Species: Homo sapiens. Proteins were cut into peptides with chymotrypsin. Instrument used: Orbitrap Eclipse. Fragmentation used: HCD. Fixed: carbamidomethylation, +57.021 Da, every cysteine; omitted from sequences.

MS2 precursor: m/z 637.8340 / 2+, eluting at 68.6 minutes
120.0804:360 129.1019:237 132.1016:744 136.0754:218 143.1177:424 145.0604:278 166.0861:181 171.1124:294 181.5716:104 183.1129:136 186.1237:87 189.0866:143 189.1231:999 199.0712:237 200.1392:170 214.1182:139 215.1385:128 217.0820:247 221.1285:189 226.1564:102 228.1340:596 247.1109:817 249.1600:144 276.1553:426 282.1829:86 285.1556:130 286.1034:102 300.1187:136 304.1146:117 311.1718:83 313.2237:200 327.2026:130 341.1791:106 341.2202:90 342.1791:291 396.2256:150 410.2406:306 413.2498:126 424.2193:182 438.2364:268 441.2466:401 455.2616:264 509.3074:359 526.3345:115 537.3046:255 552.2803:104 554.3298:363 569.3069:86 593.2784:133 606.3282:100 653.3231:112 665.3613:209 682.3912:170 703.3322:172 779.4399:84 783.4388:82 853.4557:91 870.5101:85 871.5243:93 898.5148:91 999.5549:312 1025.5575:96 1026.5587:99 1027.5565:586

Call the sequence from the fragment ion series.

Precursor m/z 637.8340 at 2+ works out to 1273.653 Da neutral mass.

Take water plus a proton (19.018) as the start and read the y series from the C-terminus:
y1 132.1016: +113.0838 = L/I
y2 189.1231: +57.0215 = G
y3 276.1553: +87.0322 = S
y? 593.2784: +317.1231 = possibly M + W (order not shown)
Gap from the last y ion to MH+: 681.38 = a stretch of undetermined residues

b ladder as read from the N-terminus, with a proton (1.007) as the base:
b2 171.1124: +170.1051 = possibly A + V, or G + L/I (order not shown)
b3 228.1340: +57.0216 = G
b4 341.2202: +113.0862 = L/I
b5 455.2616: +114.0414 = N
b6 554.3298: +99.0682 = V
b7 682.3912: +128.0614 = Q
b8 783.4388: +101.0476 = T

Across the two ladders, b 783.4388 to the complement of y 276.1553: 216.07 = possibly D + T, or E + S (order not shown)

Result: [gap 170.1051]GLNVQT[gap 216.07]SGL, incomplete where a mass is shown. Mass does not tell L from I, so L stands for either.

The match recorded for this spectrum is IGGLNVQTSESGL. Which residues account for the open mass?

Gap 170.1051 -> IG (170.106)
Gap 216.07 -> SE (216.075)
Peptide mass: 1273.651 Da (calculated).

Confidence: very high, 99%
Fragment assignments:
189.12 → y2
132.10 → y1
228.13 → b3
276.16 → y3
143.12 → a2
554.33 → b6
171.11 → b2
342.18 → int NVQ
145.06 → int SG
438.24 → b5-NH3
455.26 → b5
537.30 → b6-NH3
217.08 → int SE
199.07 → int SE-H2O
665.36 → b7-NH3
313.22 → a4
703.33 → y7-H2O
200.14 → a3
682.39 → b7
189.09 → int TS
214.12 → int NV
593.28 → y6
285.16 → int GLN
327.20 → int LNV
304.11 → int SES
526.33 → a6
286.10 → int SES-H2O
341.22 → b4
186.12 → int NV-CO
783.44 → b8